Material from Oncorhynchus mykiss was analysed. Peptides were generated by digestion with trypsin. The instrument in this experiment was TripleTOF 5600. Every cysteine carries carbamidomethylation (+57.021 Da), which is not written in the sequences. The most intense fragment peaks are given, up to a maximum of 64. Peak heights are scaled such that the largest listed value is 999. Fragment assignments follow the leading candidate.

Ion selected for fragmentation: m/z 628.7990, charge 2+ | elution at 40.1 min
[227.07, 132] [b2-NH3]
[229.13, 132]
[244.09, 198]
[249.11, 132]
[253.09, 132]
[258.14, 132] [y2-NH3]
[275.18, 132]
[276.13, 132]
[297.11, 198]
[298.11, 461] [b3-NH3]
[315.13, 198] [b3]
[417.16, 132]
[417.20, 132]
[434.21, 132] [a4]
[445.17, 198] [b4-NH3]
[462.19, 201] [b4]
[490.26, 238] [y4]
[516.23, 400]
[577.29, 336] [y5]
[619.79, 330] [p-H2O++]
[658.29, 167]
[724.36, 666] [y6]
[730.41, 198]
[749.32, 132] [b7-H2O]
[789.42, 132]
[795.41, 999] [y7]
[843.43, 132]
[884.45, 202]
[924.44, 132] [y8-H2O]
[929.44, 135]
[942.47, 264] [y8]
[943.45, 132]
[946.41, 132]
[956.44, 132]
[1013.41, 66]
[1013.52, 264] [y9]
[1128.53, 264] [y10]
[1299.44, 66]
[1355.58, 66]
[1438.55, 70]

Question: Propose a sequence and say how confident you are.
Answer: QDAFAFSSQQK - 0.99

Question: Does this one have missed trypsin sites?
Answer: No.

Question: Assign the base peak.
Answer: m/z: 795.41 | Ion: y7 | Description: the last 7 residues (AFSSQQK), charge 1+